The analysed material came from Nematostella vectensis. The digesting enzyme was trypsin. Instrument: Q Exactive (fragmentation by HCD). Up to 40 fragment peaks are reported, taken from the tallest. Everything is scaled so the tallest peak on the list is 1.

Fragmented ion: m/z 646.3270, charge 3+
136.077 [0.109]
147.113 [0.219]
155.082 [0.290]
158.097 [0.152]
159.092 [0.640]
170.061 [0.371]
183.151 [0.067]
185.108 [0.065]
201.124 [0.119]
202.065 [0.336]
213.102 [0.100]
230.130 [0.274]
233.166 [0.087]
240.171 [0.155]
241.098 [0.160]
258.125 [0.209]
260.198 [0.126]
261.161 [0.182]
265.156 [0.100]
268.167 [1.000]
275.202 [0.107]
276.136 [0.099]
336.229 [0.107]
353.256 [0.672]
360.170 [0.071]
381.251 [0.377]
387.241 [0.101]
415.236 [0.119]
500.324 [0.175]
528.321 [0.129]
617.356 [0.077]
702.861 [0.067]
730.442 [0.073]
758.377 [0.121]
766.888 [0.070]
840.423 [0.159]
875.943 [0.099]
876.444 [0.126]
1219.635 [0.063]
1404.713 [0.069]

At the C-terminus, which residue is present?
K (lysine).

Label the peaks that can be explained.
y1 +K	147.11
y2 +L	260.20
y5 +DEL	617.36
y6 +I	730.44
y10	1219.64
y12 +NA	1404.71
y12(2+)	702.86
y13(2+) +Q	766.89
y14(2+) +F	840.42
y15(2+) +A	875.94
b2 +WA	258.13
y13-NH3(2+)	758.38
a2	230.13
immonium W	159.09
y15(2+) M+1	876.44

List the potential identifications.
- WAFQNADMDKIDELLK (prob. 99%)

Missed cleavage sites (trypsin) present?
The peptide has 1, after K10.

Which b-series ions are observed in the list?
b2.

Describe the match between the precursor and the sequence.
Calculation gives m/z 646.3206, hence an error of +9.9 ppm.